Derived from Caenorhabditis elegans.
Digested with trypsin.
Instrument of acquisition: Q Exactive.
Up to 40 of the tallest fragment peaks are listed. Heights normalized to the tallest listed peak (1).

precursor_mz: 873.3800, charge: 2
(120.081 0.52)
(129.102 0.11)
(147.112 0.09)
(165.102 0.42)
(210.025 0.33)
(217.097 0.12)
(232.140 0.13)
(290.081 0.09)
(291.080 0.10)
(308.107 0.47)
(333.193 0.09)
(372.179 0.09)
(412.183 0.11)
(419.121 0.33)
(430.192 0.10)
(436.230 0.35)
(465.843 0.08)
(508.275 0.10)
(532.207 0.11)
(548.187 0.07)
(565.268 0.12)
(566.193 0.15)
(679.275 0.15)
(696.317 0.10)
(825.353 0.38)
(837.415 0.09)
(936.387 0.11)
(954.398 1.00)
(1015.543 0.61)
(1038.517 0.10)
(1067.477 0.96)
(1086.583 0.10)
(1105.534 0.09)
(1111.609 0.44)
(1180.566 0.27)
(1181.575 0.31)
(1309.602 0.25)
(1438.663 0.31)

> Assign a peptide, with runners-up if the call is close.
FC[Carbamidomethyl]EELIEEMEGFGR (0.99)

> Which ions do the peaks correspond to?
120.081 F immonium | 232.140 y2 | 290.081 internal-C[Carbamidomethyl]E | 308.107 b2 | 372.179 internal-EEL | 419.121 internal-C[Carbamidomethyl]EE | 436.230 y4 | 532.207 internal-C[Carbamidomethyl]EEL | 548.187 b4-18 | 565.268 y5 | 566.193 b4 | 679.275 b5 | 696.317 y6 | 825.353 y7 | 936.387 y8-18 | 954.398 y8 | 1067.477 y9 | 1180.566 y10 | 1181.575 y10 M+1 | 1309.602 y11 | 1438.663 y12

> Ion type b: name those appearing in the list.
b2, b4 and b5.